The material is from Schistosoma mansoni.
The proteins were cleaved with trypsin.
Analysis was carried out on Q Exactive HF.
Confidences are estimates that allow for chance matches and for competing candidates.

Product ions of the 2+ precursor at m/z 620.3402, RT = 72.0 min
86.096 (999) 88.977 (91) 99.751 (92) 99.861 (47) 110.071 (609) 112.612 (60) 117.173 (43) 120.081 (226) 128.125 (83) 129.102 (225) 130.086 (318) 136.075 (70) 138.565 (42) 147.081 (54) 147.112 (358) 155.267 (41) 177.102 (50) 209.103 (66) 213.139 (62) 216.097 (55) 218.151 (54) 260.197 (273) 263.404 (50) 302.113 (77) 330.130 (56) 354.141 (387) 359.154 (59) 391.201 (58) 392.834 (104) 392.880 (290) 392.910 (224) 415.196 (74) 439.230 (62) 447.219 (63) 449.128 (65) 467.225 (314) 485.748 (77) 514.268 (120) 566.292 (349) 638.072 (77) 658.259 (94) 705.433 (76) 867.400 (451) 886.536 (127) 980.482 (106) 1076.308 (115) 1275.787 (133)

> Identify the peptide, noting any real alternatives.
[Acetyl]-SSHLVWDLIK
Confidence: secure

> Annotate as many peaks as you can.
m/z 86.10: imm L/I
m/z 110.07: imm H
m/z 129.10: y1-H2O
m/z 130.09: y1-NH3
m/z 147.11: y1
m/z 260.20: y2
m/z 302.11: int(WD)
m/z 354.14: b3
m/z 415.20: int(WDL)
m/z 439.23: a4
m/z 467.23: b4
m/z 514.27: int(LVWD)
m/z 566.29: b5
m/z 867.40: b7
m/z 886.54: y7
m/z 980.48: b8

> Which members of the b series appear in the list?
b3, b4, b5, b7 and b8.